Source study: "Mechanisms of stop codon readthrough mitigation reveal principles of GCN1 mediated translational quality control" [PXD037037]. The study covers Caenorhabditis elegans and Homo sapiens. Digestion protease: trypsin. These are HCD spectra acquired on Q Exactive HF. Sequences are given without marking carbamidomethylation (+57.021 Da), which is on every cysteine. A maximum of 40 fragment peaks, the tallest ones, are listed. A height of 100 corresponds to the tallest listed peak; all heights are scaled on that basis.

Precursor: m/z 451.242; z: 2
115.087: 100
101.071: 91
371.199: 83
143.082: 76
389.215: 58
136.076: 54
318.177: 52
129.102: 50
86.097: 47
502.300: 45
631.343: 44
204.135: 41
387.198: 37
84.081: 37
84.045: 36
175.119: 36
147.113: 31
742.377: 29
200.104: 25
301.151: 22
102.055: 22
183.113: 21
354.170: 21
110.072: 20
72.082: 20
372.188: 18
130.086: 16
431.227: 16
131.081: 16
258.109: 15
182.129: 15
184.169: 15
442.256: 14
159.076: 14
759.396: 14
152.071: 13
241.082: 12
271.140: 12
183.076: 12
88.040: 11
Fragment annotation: 115.087 is a2, 101.071 is imm. Q, 371.199 is y7-H2O++, 143.082 is b2, 389.215 is y4, 318.177 is y3, 129.102 is y1-H2O, 86.097 is imm. L/I, 502.300 is y5, 631.343 is y6, 204.135 is y2, 84.081 is imm. K-NH3, 84.045 is imm. E-H2O, 147.113 is y1, 742.377 is y7-NH3, 200.104 is int(AQ), 301.151 is y3-NH3, 102.055 is imm. E, 372.188 is y4-NH3, 130.086 is y1-NH3, 258.109 is int(QE), 759.396 is y7, 271.140 is b3
Putative IDs:
1. AAQELANGK: 99%
Modified residues: none; Molecular formula: C37H64N12O14; Calculated mass: 900.4665 Da; Explained intensity: 74%; Bond coverage: 7 of 8; Source protein: Trifunctional enzyme subunit alpha, mitochondrial (ech-1.2, Q9GYT0); Neutral mass: 900.469 Da; Order taken from the database: none